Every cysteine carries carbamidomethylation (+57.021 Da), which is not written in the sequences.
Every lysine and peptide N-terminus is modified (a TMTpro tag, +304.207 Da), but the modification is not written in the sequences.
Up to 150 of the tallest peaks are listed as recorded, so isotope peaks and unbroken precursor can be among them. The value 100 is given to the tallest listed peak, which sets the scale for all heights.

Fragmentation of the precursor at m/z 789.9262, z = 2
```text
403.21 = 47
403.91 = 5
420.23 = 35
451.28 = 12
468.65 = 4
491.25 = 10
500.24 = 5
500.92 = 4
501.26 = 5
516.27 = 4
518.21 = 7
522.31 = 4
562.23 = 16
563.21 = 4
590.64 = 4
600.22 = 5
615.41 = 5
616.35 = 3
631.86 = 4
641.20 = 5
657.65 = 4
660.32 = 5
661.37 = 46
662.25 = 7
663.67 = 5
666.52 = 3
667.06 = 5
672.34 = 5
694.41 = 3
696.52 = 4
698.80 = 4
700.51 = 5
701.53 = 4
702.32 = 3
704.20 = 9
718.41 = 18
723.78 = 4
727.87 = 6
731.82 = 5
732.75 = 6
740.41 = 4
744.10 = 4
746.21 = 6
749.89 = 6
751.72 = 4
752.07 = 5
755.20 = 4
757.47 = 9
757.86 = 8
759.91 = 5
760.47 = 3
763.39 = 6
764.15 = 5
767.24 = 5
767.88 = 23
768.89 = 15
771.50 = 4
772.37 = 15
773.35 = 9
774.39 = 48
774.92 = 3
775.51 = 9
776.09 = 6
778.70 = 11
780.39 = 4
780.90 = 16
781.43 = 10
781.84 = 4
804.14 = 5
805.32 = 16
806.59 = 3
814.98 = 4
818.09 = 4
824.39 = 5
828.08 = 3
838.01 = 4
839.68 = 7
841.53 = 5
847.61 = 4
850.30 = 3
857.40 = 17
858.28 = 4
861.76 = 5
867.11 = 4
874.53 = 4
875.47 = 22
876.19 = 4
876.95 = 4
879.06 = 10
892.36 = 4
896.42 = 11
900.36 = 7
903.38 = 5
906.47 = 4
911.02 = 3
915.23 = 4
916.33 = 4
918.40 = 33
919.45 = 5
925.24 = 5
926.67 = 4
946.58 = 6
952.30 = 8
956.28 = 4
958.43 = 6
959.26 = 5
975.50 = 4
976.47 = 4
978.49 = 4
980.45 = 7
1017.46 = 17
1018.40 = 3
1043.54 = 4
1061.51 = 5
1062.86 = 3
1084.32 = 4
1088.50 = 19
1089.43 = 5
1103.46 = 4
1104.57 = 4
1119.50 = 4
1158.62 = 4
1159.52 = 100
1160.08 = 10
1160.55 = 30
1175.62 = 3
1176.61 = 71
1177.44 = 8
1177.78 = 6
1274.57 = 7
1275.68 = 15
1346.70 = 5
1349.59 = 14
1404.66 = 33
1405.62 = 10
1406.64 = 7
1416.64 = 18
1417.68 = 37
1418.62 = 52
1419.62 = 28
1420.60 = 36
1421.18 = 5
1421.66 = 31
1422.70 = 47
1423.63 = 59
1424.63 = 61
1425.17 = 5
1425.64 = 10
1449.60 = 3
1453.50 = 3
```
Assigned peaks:
403.21  y3 +VER
518.21  y4 +D
704.20  y5 +W
805.32  y6 +T
918.40  y7 +L
1017.46  y8 +V
1088.50  y9 +A
1159.52  y10 +A
420.23  b1 +D
491.25  b2 +A
562.23  b3 +A
661.37  b4 +V
774.39  b5 +L
875.47  b6 +T
1061.51  b7 +W
1176.61  b8 +D
1275.68  b9 +V
1404.66  b10 +E
900.36  y7-H2O
857.40  b6-H2O
1043.54  b7-H2O
1158.62  b8-H2O
780.90  parent-H2O++
563.21  b3 isotope
662.25  b4 isotope
858.28  b6-H2O isotope
919.45  y7 isotope
1018.40  y8 isotope
1089.43  y9 isotope
1177.44  b8 isotope
1405.62  b10 isotope
Proposed sequence: DAAVLTWDVER [confident, 99%]
Molecular formula: C64[13C]7H112N16[15N]2O22 | Calculated mass: 1577.8374 Da | Error: +0.3 ppm | Taxon: Macaca mulatta | Order taken from the database: none

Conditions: The analysed material came from Macaca mulatta. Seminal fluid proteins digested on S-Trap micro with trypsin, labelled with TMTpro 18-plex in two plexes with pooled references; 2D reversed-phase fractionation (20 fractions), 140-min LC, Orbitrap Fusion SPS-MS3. For digestion, trypsin was used. Acquisition was done on Orbitrap Fusion. Fragment tolerance: 0.5 m/z.